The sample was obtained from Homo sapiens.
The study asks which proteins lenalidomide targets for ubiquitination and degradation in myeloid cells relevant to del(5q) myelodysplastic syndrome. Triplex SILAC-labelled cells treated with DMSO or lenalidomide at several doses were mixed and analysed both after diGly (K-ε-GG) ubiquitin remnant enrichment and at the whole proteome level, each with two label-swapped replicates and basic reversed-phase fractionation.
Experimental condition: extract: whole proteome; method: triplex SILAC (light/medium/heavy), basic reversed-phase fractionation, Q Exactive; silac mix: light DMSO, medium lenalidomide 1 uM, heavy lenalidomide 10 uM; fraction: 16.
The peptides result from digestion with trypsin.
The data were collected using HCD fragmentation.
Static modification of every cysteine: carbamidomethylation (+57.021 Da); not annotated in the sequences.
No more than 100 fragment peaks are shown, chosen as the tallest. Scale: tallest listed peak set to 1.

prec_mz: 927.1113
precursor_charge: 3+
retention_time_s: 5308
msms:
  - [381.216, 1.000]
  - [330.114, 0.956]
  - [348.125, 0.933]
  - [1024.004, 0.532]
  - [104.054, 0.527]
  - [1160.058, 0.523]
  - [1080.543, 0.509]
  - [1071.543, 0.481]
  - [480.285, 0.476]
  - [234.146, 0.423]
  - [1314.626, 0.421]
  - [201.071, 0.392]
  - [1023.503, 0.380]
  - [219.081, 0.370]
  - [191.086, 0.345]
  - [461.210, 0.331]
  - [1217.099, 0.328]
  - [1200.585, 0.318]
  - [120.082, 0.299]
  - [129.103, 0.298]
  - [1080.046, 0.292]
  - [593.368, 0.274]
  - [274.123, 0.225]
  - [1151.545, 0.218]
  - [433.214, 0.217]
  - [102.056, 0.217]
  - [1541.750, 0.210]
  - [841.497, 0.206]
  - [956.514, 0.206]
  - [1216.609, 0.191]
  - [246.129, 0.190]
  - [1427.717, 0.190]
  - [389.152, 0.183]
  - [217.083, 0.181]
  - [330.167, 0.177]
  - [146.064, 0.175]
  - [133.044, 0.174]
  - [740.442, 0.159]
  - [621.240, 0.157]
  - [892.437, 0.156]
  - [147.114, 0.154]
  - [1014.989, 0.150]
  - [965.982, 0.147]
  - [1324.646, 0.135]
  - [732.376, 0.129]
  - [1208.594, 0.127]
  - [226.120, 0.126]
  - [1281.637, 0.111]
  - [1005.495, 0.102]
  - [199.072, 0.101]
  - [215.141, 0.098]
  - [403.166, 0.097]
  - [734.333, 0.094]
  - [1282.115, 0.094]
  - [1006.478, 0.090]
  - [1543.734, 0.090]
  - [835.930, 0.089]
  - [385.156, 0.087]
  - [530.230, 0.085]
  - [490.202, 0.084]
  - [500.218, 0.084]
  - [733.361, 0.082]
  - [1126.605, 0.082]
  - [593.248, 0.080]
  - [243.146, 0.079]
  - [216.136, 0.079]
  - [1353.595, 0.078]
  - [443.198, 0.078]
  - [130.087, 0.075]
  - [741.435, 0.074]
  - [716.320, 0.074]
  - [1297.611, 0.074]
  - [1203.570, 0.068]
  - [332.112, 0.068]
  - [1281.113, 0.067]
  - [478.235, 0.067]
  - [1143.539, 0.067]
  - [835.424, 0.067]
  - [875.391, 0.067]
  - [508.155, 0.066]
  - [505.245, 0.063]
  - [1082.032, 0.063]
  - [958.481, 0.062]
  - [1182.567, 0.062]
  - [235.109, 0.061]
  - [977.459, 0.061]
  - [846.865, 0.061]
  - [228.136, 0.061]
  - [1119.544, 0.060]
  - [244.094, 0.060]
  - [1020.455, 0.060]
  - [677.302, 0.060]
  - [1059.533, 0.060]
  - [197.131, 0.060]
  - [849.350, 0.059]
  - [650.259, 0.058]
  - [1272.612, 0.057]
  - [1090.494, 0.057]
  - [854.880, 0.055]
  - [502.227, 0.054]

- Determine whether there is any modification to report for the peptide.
  No, none to report.

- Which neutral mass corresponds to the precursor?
  The expression (m/z − 1.00728) × 3 evaluates to 2778.312 Da.

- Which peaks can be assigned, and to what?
  147.114 → y1 +K
234.146 → y2 +S
381.216 → y3 +F
480.285 → y4 +V
593.368 → y5 +L
740.442 → y6 +F
841.497 → y7 +T
956.514 → y8 +D
1071.543 → y9 +D
1200.585 → y10 +E
1314.626 → y11 +N
1427.717 → y12 +L
1541.750 → y13 +N
835.424 → y14^2 +K
965.982 → y16^2 +FN
1023.503 → y17^2 +D
1080.046 → y18^2 +I
1160.058 → y19^2 +C
1216.609 → y20^2 +L
1281.113 → y21^2 +E
1324.646 → y22^2 +S
219.081 → b2 +MS
348.125 → b3 +E
461.210 → b4 +L
621.240 → b5 +C
734.333 → b6 +I
849.350 → b7 +D
854.880 → b14^2
1020.455 → b17^2 +DDT
129.103 → y1-H2O
130.087 → y1-NH3
216.136 → y2-H2O
1182.567 → y10-H2O
1297.611 → y11-NH3
1014.989 → y17-NH3^2
1151.545 → y19-NH3^2
1272.612 → y21-NH3^2
201.071 → b2-H2O
330.114 → b3-H2O
443.198 → b4-H2O
716.320 → b6-H2O
191.086 → a2
433.214 → a4
593.248 → a5
199.072 → SE-H2O internal
217.083 → SE internal
228.136 → NL internal
235.109 → FS internal
243.146 → NK internal
244.094 → NE internal
246.129 → LC-CO internal
274.123 → LC internal
330.167 → SEL internal
332.112 → DDT internal
385.156 → ELC-H2O internal
389.152 → CID internal
403.166 → ELC internal
490.202 → SELC internal
505.245 → DFNK internal
102.056 → Imm-E
104.054 → Imm-M
120.082 → Imm-F
133.044 → Imm-C(cam)
835.930 → y14^2 isotope
1024.004 → y17^2 isotope
1080.543 → y18^2 isotope

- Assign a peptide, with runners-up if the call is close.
  MSELCIDFNKNLNEDDTFLVFSK, 0.99